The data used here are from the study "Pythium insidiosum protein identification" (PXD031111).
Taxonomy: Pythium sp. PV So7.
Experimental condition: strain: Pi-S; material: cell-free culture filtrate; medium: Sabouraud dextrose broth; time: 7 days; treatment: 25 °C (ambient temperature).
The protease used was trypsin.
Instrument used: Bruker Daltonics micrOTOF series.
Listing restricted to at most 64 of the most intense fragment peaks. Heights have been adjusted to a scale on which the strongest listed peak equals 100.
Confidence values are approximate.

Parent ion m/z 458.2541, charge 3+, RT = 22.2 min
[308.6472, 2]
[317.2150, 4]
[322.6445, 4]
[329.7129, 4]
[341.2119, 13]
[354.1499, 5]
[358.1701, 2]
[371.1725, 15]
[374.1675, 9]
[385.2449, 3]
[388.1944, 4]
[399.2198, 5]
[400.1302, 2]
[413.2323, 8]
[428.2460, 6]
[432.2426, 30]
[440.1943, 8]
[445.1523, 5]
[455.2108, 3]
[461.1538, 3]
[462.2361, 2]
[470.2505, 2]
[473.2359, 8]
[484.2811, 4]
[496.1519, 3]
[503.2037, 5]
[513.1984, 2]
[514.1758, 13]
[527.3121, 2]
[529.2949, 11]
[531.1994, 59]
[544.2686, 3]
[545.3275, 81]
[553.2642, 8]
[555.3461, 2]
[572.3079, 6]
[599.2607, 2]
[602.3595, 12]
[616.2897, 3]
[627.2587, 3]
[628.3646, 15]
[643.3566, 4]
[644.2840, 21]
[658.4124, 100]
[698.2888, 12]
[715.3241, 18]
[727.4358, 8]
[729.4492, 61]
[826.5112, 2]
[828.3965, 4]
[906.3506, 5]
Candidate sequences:
  NQQC[+57.0215]LALLDAVK (90%)
Calculated monoisotopic mass: 1371.7180 Da
Precursor error: +16.3 ppm
Matched intensity: 71%
Source protein: Elicitin (ELI025, A0A0E4BYN6)
Measured neutral mass: 1371.740 Da
Interpreted peaks:
- y3, 317.2150
- y4, 432.2426
- y5, 545.3275
- y6, 658.4124
- y6(2+), 329.7129
- y7, 729.4492
- b3, 371.1725
- b4, 531.1994
- b5, 644.2840
- b6, 715.3241
- b7, 828.3965
- y5-H2O, 527.3121
- b4-NH3, 514.1758
- b5-NH3, 627.2587
- b6-NH3, 698.2888
- a4, 503.2037
- a5, 616.2897